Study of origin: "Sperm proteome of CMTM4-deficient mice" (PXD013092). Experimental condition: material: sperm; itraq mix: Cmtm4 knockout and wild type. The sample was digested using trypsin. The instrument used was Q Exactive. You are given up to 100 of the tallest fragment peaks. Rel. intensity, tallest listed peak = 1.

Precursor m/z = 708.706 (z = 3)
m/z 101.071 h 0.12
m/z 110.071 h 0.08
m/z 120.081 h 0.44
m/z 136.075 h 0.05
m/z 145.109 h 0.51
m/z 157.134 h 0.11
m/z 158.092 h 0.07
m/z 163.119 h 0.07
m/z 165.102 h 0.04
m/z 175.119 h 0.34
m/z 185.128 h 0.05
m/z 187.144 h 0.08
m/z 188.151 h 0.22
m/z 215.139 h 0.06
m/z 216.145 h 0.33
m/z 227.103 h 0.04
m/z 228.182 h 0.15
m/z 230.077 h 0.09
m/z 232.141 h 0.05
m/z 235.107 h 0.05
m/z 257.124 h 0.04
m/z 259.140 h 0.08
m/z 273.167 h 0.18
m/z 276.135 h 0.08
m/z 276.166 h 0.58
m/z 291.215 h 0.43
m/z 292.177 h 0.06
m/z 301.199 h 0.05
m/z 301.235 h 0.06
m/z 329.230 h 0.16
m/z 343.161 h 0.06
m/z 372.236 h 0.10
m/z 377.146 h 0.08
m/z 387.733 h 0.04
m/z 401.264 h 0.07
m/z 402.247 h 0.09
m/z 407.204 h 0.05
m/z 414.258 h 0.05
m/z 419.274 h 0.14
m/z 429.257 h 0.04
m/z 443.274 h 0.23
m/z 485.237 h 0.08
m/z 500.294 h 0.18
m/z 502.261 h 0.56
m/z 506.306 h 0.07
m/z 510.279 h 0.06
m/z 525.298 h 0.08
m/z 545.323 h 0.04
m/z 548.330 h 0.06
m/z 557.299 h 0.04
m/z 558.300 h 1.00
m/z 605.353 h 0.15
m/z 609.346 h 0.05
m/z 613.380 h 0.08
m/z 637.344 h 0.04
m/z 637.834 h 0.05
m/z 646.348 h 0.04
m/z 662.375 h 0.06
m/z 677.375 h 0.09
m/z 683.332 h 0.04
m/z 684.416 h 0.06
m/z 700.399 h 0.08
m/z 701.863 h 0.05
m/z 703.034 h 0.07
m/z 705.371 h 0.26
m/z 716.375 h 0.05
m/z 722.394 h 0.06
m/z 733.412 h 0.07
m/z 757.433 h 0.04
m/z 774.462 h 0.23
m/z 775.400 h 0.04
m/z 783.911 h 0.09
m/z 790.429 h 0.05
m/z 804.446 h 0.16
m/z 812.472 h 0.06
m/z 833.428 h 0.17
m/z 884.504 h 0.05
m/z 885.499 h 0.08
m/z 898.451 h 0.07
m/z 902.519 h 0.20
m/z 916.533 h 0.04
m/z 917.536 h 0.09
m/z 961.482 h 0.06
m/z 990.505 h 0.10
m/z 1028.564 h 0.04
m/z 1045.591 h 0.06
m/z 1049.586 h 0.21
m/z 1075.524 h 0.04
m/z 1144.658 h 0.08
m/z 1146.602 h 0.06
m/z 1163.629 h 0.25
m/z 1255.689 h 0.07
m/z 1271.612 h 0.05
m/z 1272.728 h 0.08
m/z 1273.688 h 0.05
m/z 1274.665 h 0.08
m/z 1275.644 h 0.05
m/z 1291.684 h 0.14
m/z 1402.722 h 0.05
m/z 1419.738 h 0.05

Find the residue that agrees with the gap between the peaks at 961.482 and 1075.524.
The residue mass of asparagine (N) is 114.043, which matches the gap of 114.042.

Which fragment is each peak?
* 101.071 = immonium Q
* 120.081 = immonium F
* 145.109 = whole tag
* 158.092 = y1-NH3
* 175.119 = y1
* 188.151 = a1
* 216.145 = b1
* 227.103 = internal PE
* 230.077 = internal ND
* 257.124 = internal QQ
* 259.140 = y2-NH3
* 276.135 = internal FQ
* 276.166 = y2
* 301.235 = a2
* 329.230 = b2
* 343.161 = internal IND
* 377.146 = internal NDF
* 387.733 = y5²⁺
* 401.264 = internal QK[iTRAQ4plex]
* 443.274 = b3
* 485.237 = y4-NH3
* 502.261 = y4
* 525.298 = y7²⁺
* 548.330 = internal FQK[iTRAQ4plex]
* 558.300 = b4
* 637.344 = y9-H2O²⁺
* 637.834 = y9-NH3²⁺
* 646.348 = y9²⁺
* 662.375 = internal NFQK[iTRAQ4plex]
* 677.375 = a5
* 701.863 = y10-NH3²⁺
* 703.034 = prec-NH3³⁺
* 705.371 = b5
* 757.433 = y5-NH3
* 774.462 = y5
* 775.400 = y11-NH3²⁺
* 783.911 = y11²⁺
* 833.428 = b6
* 884.504 = y6-H2O
* 885.499 = y6-NH3
* 898.451 = y13²⁺
* 902.519 = y6
* 961.482 = b7
* 1049.586 = y7
* 1075.524 = b8
* 1146.602 = y8-NH3
* 1163.629 = y8
* 1273.688 = y9-H2O
* 1274.665 = y9-NH3
* 1291.684 = y9
* 1402.722 = y10-NH3
* 1419.738 = y10

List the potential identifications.
[iTRAQ4plex]-AINDFQQNFQK[iTRAQ4plex]PETR
Estimated probability: 99%

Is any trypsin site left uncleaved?
The peptide contains none.